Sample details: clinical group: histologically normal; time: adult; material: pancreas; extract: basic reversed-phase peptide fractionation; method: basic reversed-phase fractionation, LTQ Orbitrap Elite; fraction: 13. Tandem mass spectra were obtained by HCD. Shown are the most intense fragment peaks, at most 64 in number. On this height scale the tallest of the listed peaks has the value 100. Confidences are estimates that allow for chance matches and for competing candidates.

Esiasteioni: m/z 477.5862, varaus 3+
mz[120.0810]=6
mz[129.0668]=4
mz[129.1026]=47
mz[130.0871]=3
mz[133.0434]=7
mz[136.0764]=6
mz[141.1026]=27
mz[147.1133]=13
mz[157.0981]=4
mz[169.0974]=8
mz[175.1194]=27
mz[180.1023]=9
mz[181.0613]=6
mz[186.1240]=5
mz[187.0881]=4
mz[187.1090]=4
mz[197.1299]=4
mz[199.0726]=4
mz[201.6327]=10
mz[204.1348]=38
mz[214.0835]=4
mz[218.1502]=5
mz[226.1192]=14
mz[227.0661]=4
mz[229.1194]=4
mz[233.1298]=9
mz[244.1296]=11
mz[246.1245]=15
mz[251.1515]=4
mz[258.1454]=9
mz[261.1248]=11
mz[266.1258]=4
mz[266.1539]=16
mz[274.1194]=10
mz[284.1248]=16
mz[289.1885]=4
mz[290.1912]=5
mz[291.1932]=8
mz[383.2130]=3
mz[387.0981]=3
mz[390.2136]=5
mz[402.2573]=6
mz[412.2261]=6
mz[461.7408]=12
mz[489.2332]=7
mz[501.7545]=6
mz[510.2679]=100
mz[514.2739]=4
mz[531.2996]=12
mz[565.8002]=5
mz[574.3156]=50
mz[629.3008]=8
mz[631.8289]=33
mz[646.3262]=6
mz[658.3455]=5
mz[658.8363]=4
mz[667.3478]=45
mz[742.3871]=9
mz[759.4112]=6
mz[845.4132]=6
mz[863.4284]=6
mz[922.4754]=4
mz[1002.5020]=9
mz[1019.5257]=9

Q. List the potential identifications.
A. PADKPYIDEARR
Confidence in the match: high, 99%

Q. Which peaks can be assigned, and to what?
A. 175.1194 y1, 402.2573 y3, 201.6327 y3^2, 531.2996 y4, 266.1539 y4^2, 646.3262 y5, 759.4112 y6, 922.4754 y7, 461.7408 y7^2, 1019.5257 y8, 510.2679 y8^2, 574.3156 y9^2, 383.2130 y9^3, 631.8289 y10^2, 667.3478 y11^2, 169.0974 b2, 284.1248 b3, 514.2739 y4-NH3, 629.3008 y5-NH3, 742.3871 y6-NH3, 1002.5020 y8-NH3, 501.7545 y8-NH3^2, 565.8002 y9-NH3^2, 658.3455 y11-H2O^2, 658.8363 y11-NH3^2, 141.1026 a2, 229.1194 ID internal, 233.1298 PY-CO internal, 244.1296 DK internal, 261.1248 PY internal, 489.2332 PYID internal, 136.0764 immonium Y